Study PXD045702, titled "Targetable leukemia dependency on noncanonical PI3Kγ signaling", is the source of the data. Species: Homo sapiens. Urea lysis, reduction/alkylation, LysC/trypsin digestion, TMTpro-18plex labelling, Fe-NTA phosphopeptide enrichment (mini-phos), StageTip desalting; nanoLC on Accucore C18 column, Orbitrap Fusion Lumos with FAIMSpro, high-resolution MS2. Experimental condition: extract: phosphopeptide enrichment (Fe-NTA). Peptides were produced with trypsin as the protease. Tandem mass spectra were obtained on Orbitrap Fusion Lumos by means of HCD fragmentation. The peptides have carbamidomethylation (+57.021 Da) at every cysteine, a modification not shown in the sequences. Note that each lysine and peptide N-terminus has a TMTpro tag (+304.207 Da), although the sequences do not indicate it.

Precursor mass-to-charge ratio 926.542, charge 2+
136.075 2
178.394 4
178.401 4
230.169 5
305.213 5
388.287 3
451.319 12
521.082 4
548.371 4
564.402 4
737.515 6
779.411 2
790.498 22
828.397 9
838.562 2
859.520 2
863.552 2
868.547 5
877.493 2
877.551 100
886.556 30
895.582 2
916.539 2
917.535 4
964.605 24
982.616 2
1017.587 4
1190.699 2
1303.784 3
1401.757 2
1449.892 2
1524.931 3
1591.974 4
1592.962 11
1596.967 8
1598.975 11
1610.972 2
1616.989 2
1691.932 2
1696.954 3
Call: KTGS(+79.97)PEIK
Probability correct: 99%
Other candidates: n/a
Molecular formula: C61[13C]21H142N13[15N]6O25P
From protein: Histone-lysine N-methyltransferase NSD3 (NSD3, Q9BZ95)
Residues: 147-154
Precursor neutral mass: 1851.069 Da
Fragment ions:
136.075 2 n/a
178.394 4 n/a
178.401 4 n/a
230.169 5 n/a
305.213 5 intact tag
388.287 3 n/a
451.319 12 y1+
521.082 4 n/a
548.371 4 n/a
564.402 4 y2+
737.515 6 b1+
779.411 2 n/a
790.498 22 y4+
828.397 9 n/a
838.562 2 b2+
859.520 2 y5-H3PO4+
863.552 2 n/a
868.547 5 n/a
877.493 2 n/a
877.551 100 precursor-H3PO4++
886.556 30 n/a
895.582 2 b3+
916.539 2 y6-H3PO4+
917.535 4 precursor-H2O++
964.605 24 b4-H3PO4+
982.616 2 n/a
1017.587 4 y7-H3PO4+
1190.699 2 b6-H3PO4+
1303.784 3 b7-H3PO4+
1401.757 2 b7+
1449.892 2 n/a
1524.931 3 n/a
1591.974 4 n/a
1592.962 11 n/a
1596.967 8 n/a
1598.975 11 n/a
1610.972 2 n/a
1616.989 2 n/a
1691.932 2 n/a
1696.954 3 n/a